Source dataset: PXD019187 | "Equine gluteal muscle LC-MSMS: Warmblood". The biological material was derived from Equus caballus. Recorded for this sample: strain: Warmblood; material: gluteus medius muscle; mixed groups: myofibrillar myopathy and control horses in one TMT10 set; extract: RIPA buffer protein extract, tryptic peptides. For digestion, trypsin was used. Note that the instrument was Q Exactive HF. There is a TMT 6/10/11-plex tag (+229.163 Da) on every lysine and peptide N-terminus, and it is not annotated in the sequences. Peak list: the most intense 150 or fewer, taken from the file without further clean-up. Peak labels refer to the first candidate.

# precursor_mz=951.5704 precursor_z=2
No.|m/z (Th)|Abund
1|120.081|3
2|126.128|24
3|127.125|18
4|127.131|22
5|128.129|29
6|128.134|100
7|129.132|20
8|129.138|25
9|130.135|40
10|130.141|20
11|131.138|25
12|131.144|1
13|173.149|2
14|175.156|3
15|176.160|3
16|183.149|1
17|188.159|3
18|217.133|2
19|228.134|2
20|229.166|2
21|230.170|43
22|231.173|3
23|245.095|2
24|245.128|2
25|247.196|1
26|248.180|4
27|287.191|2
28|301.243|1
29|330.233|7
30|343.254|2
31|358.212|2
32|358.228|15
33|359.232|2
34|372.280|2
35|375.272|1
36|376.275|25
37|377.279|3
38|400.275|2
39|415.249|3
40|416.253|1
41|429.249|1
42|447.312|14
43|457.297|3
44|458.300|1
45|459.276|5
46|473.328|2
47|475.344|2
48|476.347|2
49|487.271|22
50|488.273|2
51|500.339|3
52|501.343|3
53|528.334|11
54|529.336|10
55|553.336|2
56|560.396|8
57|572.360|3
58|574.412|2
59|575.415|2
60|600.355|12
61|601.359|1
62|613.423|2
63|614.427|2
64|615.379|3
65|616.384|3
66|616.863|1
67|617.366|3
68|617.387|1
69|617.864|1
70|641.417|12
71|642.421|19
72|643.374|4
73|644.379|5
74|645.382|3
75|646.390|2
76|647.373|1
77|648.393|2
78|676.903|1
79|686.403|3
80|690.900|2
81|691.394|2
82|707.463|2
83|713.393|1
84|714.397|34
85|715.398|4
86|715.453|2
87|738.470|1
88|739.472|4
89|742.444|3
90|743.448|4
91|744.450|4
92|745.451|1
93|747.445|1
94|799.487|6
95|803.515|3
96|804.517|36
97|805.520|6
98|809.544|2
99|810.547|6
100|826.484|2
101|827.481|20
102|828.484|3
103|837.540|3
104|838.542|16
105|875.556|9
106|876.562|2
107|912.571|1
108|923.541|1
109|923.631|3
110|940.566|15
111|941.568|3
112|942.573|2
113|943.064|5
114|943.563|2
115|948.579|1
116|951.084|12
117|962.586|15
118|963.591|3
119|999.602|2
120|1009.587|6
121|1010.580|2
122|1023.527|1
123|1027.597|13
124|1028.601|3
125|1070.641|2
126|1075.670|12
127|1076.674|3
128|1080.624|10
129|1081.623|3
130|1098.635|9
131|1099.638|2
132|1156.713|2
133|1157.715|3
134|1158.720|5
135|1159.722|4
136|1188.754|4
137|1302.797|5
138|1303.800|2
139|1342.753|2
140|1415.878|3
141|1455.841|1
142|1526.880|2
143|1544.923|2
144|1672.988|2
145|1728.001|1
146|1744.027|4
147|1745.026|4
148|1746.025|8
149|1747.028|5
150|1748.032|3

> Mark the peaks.
imm. F at 120.081, reporter ion at 126.128, reporter ion at 127.125, reporter ion at 127.131, reporter ion at 128.129, reporter ion at 128.134, reporter ion at 129.132, reporter ion at 129.138, reporter ion at 130.135, reporter ion at 130.141, reporter ion at 131.138, reporter ion at 131.144, int(PF-CO) at 217.133, int(LN) at 228.134, whole tag at 230.170, whole tag 13C at 231.173, int(PF) at 245.128, a1 at 330.233, int(PFL) at 358.212, b1 at 358.228, b1 13C at 359.232, y1 at 376.275, y1 13C at 377.279, int(APFL) at 429.249, y2 at 447.312, a2 at 459.276, b2 at 487.271, b2 13C at 488.273, y3 at 560.396, a3 at 572.360, b3 at 600.355, b3 13C at 601.359, a4 at 686.403, y4 at 707.463, b4 at 714.397, b4 13C at 715.398, a5 at 799.487, y5 at 804.517, y5 13C at 805.520, b5 at 827.481, b5 13C at 828.484, y6 at 875.556, y6 13C at 876.562, a6 at 912.571, b6-NH3 at 923.541, b6 at 940.566, b6 13C at 941.568, b6 13C2 at 942.573, precursor-NH3++ at 943.064, precursor-NH3++ 13C at 943.563, y7 at 962.586, y7 13C at 963.591, a7 at 999.602, b7-H2O at 1009.587, b7 at 1027.597, b7 13C at 1028.601, a8 at 1070.641, y8 at 1075.670, y8 13C at 1076.674, b8-H2O at 1080.624, b8-H2O 13C at 1081.623, b8 at 1098.635, b8 13C at 1099.638, y9 at 1188.754, y10 at 1302.797, y10 13C at 1303.800, b10 at 1342.753, y11 at 1415.878, b11 at 1455.841, b12 at 1526.880, y12 at 1544.923

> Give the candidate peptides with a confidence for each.
1) QELNILSAPFLAK (confidence 99%)

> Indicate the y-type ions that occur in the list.
y1, y2, y3, y4, y5, y6, y7, y8, y9, y10, y11 and y12.

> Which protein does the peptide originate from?
Alpha-hemoglobin-stabilizing protein (AHSP, F6RTV5), residues 72 to 84.

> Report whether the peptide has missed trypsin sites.
The peptide contains none.